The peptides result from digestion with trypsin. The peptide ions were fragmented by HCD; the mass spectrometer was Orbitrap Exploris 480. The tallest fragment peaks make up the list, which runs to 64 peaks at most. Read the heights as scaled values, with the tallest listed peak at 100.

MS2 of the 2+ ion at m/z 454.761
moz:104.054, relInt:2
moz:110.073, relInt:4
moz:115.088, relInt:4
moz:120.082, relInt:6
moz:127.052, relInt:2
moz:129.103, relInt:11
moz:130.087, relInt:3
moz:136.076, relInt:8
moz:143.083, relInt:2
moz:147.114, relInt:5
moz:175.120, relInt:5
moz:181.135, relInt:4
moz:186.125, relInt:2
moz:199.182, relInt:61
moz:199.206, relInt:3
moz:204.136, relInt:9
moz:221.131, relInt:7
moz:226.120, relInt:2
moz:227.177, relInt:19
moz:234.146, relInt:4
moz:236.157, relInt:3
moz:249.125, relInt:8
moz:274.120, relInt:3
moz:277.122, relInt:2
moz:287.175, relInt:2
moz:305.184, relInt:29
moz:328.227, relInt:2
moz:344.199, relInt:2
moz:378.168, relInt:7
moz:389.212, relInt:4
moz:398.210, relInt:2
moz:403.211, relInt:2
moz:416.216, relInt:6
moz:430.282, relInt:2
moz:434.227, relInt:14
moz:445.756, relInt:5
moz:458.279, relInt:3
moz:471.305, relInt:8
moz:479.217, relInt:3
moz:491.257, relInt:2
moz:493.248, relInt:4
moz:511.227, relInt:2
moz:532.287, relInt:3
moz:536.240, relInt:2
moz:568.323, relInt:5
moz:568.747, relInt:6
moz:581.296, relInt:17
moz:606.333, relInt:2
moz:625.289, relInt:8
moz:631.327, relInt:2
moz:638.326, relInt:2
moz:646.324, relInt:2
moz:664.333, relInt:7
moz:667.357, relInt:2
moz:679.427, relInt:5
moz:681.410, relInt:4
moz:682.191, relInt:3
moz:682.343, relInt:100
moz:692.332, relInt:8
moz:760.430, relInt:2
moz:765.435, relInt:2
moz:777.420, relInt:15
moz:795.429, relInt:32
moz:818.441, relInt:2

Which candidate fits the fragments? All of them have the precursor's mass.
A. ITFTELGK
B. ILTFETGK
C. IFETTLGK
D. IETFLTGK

Pick B, ILTFETGK.

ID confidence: very strong, 99%
Fragment assignments: 147.114 (y1) | 204.136 (y2) | 305.184 (y3) | 434.227 (y4) | 581.296 (y5) | 682.343 (y6) | 795.429 (y7) | 227.177 (b2) | 328.227 (b3) | 129.103 (y1-H2O) | 130.087 (y1-NH3) | 186.125 (y2-H2O) | 287.175 (y3-H2O) | 416.216 (y4-H2O) | 664.333 (y6-H2O) | 777.420 (y7-H2O) | 389.212 (y7-H2O^2) | 199.182 (a2) | 445.756 (p-H2O^2) | 221.131 (internal-TF-CO) | 249.125 (internal-TF) | 277.122 (internal-FE) | 378.168 (internal-TFE) | 479.217 (internal-TFET) | 120.082 (imm. F)